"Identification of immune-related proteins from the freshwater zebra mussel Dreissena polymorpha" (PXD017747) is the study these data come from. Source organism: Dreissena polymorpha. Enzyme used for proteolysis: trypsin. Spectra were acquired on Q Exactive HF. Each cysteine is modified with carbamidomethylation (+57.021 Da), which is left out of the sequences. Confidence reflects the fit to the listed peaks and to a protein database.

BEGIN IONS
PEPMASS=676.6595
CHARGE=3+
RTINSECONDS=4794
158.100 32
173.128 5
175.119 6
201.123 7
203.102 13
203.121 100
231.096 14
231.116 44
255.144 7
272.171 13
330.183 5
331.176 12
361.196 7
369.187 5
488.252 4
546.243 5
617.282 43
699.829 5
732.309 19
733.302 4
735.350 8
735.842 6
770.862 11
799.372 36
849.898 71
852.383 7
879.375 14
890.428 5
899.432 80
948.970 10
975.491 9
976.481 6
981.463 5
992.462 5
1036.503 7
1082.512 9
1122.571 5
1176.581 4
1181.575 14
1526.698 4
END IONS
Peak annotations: y1 (175.119), y2 (272.171), y4 (546.243), y5 (617.282), y6 (732.309), y7 (879.375), y8 (992.462), y10 (1176.581), y12²⁺ (699.829), y13²⁺ (735.350), y14²⁺ (770.862), y15²⁺ (799.372), y16²⁺ (849.898), y17²⁺ (899.432), y18²⁺ (948.970), b2 (231.116), b3 (330.183), b5 (488.252), b9 (852.383), b11 (1036.503), y2-NH3 (255.144), y3-NH3 (369.187), y17-H2O²⁺ (890.428), a2 (203.121), internal VT-CO (173.128), internal VT (201.123)
Hits:
1. MVVTGAAAEIALFDACNPR with a sodium ion in place of a proton (+21.982 Da) (unlocalised) [90%]
Taxon: Dreissena polymorpha